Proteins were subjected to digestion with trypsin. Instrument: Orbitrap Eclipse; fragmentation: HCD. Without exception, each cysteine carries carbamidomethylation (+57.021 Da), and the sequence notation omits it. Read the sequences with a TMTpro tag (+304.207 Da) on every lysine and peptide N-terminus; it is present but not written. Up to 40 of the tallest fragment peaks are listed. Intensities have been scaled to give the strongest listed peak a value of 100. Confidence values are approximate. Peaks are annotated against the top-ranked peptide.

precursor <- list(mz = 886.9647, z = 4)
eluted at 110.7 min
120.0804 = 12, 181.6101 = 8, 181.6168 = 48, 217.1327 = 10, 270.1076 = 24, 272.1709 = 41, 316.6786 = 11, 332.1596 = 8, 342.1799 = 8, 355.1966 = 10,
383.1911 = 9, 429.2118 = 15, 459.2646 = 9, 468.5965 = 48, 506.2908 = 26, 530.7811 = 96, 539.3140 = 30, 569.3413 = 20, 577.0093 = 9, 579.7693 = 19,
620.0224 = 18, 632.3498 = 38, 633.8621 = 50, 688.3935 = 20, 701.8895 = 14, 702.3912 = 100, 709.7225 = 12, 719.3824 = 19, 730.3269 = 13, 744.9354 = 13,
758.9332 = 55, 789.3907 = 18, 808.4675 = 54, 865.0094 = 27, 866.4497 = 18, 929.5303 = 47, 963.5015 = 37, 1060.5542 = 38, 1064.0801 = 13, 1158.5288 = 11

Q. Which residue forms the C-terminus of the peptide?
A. That is arginine (R).

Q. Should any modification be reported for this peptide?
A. Yes, this peptide carries phosphorylation on S24.

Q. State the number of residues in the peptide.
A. Number of residues: 26.

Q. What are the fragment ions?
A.
120.0804 → F immonium
270.1076 → int PGD
272.1709 → y(2)
316.6786 → y(6)-H3PO4^2
332.1596 → int PFS
342.1799 → int FPP
383.1911 → int PGDL
429.2118 → int PPFS
468.5965 → b(7)^3
506.2908 → b(8)^3
530.7811 → y(10)-H3PO4^2
539.3140 → b(9)^3
569.3413 → b(5)^2
577.0093 → b(10)^3
579.7693 → y(10)^2
620.0224 → b(11)^3
632.3498 → y(6)-H3PO4
633.8621 → b(6)^2
702.3912 → b(7)^2
709.7225 → b(14)^3
719.3824 → y(7)-H3PO4
730.3269 → y(6)
758.9332 → b(8)^2
808.4675 → b(9)^2
865.0094 → b(10)^2
866.4497 → y(8)-H3PO4
929.5303 → b(11)^2
963.5015 → y(9)-H3PO4
1060.5542 → y(10)-H3PO4
1064.0801 → b(14)^2
1158.5288 → y(10)

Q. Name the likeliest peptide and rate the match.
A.
* GIKDDEHIVLEPGDLFPPFSPPPS[Phospho]PR [very high]

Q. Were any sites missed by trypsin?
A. missed=1; after K3.

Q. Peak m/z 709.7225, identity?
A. At m/z 709.7225 the ion is b(14)^3, which denotes the first 14 residues (GIKDDEHIVLEPGD), charge 3+.

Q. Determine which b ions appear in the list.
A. b5, b6, b7, b8, b9, b10, b11 and b14.

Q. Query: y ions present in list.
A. y2, y6 and y10.